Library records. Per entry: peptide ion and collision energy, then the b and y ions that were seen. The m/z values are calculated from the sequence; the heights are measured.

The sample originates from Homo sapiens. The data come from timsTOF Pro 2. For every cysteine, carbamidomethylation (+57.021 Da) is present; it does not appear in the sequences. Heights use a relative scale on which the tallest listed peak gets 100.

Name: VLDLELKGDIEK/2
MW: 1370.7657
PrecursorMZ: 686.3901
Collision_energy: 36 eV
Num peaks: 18
276.155 51 y_2
328.187 55 b_3
389.239 10 y_3
441.271 25 b_4
504.266 10 y_4
561.288 42 y_5
570.313 56 b_5
683.397 26 b_6
689.383 47 y_6
802.467 52 y_7
811.492 22 b_7
868.514 43 b_8
931.509 37 y_8
983.541 21 b_9
1044.594 25 y_9
1096.625 23 b_10
1159.620 100 y_10
1225.667 22 b_11

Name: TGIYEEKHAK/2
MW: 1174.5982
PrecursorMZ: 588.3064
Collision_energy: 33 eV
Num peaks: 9
272.160 74 b_3
355.209 66 y_3
483.304 46 y_4
612.346 100 y_5
741.389 31 y_6
821.404 66 b_7
904.452 74 y_7
1029.500 46 b_9
1074.558 54 y_9

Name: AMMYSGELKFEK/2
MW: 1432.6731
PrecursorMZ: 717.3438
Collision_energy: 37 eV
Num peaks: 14
203.085 13 b_2
276.155 12 y_2
334.125 13 b_3
423.224 35 y_3
551.319 13 y_4
584.221 25 b_5
641.242 34 b_6
664.403 11 y_5
770.285 32 b_7
850.467 63 y_7
937.499 100 y_8
1100.562 92 y_9
1231.603 23 y_10
1287.575 12 b_11

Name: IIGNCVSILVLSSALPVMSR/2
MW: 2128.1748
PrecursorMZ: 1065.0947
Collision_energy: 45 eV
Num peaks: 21
262.151 21 y_2
393.191 71 y_3
398.240 9 b_4
589.313 100 y_5
657.339 60 b_6
702.397 50 y_6
744.371 39 b_7
773.434 21 y_7
857.455 21 b_8
860.466 10 y_8
947.498 47 y_9
970.539 9 b_9
1060.582 32 y_10
1069.607 9 b_10
1159.650 41 y_11
1269.724 22 b_12
1272.734 10 y_12
1385.818 24 y_13
1427.793 32 b_14
1472.850 12 y_14
1571.919 22 y_15

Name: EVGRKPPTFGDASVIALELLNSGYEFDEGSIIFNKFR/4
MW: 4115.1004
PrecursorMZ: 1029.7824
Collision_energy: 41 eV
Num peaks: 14
564.325 42 y_4
592.807 100 b_11²⁺
605.833 48 y_10²⁺
628.325 58 b_12²⁺
711.394 16 y_5
937.562 82 y_7
954.960 60 y_16²⁺
1011.981 100 y_17²⁺
1068.523 75 y_18²⁺
1125.066 18 y_19²⁺
1148.121 40 b_22²⁺
1281.647 15 y_22²⁺
1325.685 31 y_11
1338.189 40 y_23²⁺

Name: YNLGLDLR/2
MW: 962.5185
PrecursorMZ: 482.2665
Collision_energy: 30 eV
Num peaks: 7
278.114 27 b_2
288.203 62 y_2
403.230 51 y_3
516.314 42 y_4
573.336 100 y_5
686.420 44 y_6
800.462 19 y_7

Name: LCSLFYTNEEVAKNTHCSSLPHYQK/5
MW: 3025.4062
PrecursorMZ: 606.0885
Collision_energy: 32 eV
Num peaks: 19
274.122 30 b_2
275.171 100 y_2
336.677 79 y_5²⁺
361.154 28 b_3
438.235 23 y_3
575.294 26 y_4
621.307 57 b_5
628.796 34 y_10²⁺
672.346 38 y_5
736.341 29 y_12²⁺
778.377 40 b_13²⁺
800.388 20 y_13²⁺
872.462 46 y_7
885.441 35 y_15²⁺
885.922 22 b_15²⁺
959.495 10 y_8
1077.983 12 b_18²⁺
1122.029 33 y_19²⁺
1471.675 27 y_12

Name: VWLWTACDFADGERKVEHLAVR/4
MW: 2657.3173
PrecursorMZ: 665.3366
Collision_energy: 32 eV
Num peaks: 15
286.155 52 b_2
345.224 14 y_3
458.309 11 y_4
554.341 25 y_9²⁺
585.318 35 b_4
595.367 39 y_5
647.373 100 y_11²⁺
704.886 32 y_12²⁺
740.405 67 y_13²⁺
813.939 50 y_14²⁺
823.478 33 y_7
871.453 32 y_15²⁺
951.468 35 y_16²⁺
986.987 38 y_17²⁺
1037.510 78 y_18²⁺

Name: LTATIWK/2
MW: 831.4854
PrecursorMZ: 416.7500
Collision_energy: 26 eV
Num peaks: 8
215.139 71 b_2
286.176 14 b_3
333.192 100 y_2
387.224 14 b_4
446.276 66 y_3
547.324 63 y_4
618.361 59 y_5
719.409 86 y_6

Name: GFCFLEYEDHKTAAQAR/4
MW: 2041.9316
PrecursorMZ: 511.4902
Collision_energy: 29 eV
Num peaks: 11
373.219 65 y_7²⁺
441.749 16 y_8²⁺
445.252 35 y_4
516.289 66 y_5
563.784 100 y_10²⁺
617.337 64 y_6
645.315 69 y_11²⁺
709.837 32 y_12²⁺
745.432 49 y_7
997.517 34 y_9
1289.623 16 y_11

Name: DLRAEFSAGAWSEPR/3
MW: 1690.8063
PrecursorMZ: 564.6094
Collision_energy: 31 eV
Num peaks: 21
272.172 48 y_2
401.214 19 y_3
474.233 19 b_9²⁺
488.246 100 y_4
509.751 46 b_10²⁺
554.265 26 y_10²⁺
585.299 42 b_5
654.304 22 y_12²⁺
674.326 77 y_5
710.828 27 b_13²⁺
732.355 8 y_13²⁺
732.367 25 b_6
745.363 43 y_6
788.897 9 y_14²⁺
802.384 29 y_7
819.400 55 b_7
873.421 17 y_8
890.437 16 b_8
947.458 33 b_9
960.453 33 y_9
1018.495 43 b_10

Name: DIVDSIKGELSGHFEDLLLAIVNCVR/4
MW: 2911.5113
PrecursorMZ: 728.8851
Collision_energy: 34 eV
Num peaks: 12
472.771 11 y_8²⁺
548.261 25 y_4
647.329 26 y_5
760.413 24 y_6
831.451 28 y_7
871.915 22 b_16²⁺
928.457 51 b_17²⁺
957.489 65 b_9
984.999 100 b_18²⁺
1041.541 29 b_19²⁺
1077.060 33 b_20²⁺
1214.626 25 b_12

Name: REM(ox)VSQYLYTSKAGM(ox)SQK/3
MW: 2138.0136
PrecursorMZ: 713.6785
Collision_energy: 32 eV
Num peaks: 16
433.186 26 b_3
455.708 28 b_7²⁺
477.240 35 y_9²⁺
509.239 32 y_4
512.250 57 b_8²⁺
558.771 48 y_10²⁺
593.782 71 b_9²⁺
615.313 45 y_11²⁺
696.845 37 y_12²⁺
787.388 43 b_13²⁺
910.409 12 b_7
953.472 68 y_9
1023.493 24 b_8
1116.535 40 y_10
1186.556 11 b_9
1229.620 100 y_11